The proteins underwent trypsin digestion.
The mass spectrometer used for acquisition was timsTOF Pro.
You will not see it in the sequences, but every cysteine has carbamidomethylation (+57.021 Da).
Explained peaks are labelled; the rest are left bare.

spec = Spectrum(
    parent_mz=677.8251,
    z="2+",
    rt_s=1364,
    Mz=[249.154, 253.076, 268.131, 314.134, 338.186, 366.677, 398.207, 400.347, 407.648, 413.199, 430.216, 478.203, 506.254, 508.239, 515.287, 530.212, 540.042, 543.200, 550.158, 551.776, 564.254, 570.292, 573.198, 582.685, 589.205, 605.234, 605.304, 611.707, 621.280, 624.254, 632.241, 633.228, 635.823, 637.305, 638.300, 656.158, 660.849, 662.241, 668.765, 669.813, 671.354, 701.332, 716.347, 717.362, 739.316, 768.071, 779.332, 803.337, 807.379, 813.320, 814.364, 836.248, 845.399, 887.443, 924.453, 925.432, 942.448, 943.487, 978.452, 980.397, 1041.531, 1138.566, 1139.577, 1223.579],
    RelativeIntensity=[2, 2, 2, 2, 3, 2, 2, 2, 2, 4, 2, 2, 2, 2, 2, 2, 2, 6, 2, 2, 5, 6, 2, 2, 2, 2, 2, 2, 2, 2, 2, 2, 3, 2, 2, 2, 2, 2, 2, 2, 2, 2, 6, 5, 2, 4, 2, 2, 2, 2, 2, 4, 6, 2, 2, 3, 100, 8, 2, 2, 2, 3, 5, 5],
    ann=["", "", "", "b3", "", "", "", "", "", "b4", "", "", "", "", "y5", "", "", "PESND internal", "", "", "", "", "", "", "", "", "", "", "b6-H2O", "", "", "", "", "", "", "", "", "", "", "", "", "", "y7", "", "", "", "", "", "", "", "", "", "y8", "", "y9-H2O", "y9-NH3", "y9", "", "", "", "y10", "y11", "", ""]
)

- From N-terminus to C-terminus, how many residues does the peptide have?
  13 residues.

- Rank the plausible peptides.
  SEPVPESNDGPVK (high)

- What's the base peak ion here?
  m/z 942.448 is identified as y9, representing the last 9 residues (PESNDGPVK), charge 1+.

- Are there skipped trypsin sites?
  Zero.